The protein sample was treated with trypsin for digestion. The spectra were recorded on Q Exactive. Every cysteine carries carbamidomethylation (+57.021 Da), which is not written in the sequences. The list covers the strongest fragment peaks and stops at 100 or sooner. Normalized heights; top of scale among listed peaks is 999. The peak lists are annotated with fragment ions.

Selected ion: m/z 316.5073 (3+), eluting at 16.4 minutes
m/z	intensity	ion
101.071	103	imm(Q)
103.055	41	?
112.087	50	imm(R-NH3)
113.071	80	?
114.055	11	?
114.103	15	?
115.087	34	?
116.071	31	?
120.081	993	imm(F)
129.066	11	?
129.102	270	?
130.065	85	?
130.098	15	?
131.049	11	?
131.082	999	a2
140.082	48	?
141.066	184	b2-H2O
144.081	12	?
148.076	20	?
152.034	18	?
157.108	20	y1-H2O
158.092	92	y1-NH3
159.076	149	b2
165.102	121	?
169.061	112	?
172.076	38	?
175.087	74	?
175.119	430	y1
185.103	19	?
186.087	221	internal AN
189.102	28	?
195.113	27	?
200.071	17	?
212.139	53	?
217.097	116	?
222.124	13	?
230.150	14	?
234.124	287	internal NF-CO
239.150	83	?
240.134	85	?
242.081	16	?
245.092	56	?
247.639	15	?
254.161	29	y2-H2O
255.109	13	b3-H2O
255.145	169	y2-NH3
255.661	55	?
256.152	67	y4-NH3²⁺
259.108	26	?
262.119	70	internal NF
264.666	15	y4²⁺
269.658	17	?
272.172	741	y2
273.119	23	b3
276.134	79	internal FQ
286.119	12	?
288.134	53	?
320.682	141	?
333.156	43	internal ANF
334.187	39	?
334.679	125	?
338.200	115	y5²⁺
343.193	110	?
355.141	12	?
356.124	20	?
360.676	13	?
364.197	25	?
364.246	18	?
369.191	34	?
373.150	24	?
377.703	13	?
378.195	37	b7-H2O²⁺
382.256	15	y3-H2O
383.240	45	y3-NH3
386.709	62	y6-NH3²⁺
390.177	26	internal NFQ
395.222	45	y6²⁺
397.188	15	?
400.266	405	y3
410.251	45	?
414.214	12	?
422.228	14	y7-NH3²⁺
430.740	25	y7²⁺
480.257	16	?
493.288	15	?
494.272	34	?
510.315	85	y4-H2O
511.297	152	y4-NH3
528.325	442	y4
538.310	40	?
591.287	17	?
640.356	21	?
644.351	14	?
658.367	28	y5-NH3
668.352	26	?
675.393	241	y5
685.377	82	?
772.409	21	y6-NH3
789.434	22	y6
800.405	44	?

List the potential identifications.
* SANFQKPR (confidence 99%)

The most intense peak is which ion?
What appears at m/z 131.082 is a2, namely the first 2 residues (SA), charge 1+, minus CO.

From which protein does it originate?
Myosin-7 (MYH7, P12883), residues 560 to 567.